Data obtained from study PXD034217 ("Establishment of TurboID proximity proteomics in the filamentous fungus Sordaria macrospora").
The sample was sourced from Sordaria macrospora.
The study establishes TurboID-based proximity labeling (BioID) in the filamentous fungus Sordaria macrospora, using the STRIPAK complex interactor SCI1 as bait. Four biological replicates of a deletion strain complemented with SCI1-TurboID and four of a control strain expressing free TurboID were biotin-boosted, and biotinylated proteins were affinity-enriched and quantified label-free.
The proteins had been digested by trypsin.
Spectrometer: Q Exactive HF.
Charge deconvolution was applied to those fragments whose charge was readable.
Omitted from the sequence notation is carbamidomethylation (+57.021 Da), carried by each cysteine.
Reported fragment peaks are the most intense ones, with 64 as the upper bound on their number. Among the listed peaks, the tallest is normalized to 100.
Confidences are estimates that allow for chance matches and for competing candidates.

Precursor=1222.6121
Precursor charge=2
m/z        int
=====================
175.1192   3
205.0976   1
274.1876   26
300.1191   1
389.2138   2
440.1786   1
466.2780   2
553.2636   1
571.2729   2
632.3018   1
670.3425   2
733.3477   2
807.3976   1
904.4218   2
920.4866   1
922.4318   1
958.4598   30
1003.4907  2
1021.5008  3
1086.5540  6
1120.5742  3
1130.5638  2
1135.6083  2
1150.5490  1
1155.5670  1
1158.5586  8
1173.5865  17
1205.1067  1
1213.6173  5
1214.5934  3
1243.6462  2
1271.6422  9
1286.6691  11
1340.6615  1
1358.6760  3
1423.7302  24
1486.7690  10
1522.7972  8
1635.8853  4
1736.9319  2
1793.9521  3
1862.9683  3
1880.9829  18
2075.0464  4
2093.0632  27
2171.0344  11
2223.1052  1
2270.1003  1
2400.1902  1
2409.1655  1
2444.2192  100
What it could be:
  GFFPDSGTLVHLSKPQTNEDVR (99%)
Modified residues: none | Molecular formula: C108H166N30O35 | Share of listed intensity explained: 96% | Protein: Uncharacterized protein (SMACR_01282, A0A8S8ZXI4) | Position in protein: 402-423 | Precursor neutral mass: 2443.210 Da | Order not fixed by the main ion series: G1-F2, P4-D5, P15-Q16, N18-E19
Assigned peaks:
p	2444.2192
y8	958.4598
y19	2093.0632
y2	274.1876
y12	1423.7302
y17	1880.9829
y10	1173.5865
y11	1286.6691
b20	2171.0344
b14	1486.7690
b12	1271.6422
b11	1158.5586
y13	1522.7972
y9	1086.5540
p-H2O++	1213.6173
y19-H2O	2075.0464
y14	1635.8853
y20++	1120.5742
b13	1358.6760
y16	1793.9521
y1	175.1192
y17-H2O	1862.9683
b10	1021.5008
y15	1736.9319
a12	1243.6462
b9-H2O	904.4218
y3	389.2138
y6	733.3477
PDSGTL internal	571.2729
b10-H2O	1003.4907
HLSK internal	466.2780
a11	1130.5638
y10-H2O	1155.5670
b21	2270.1003
y5	632.3018
b2	205.0976
b9	922.4318
y20-NH3	2223.1052
b13-H2O	1340.6615
PDS internal	300.1191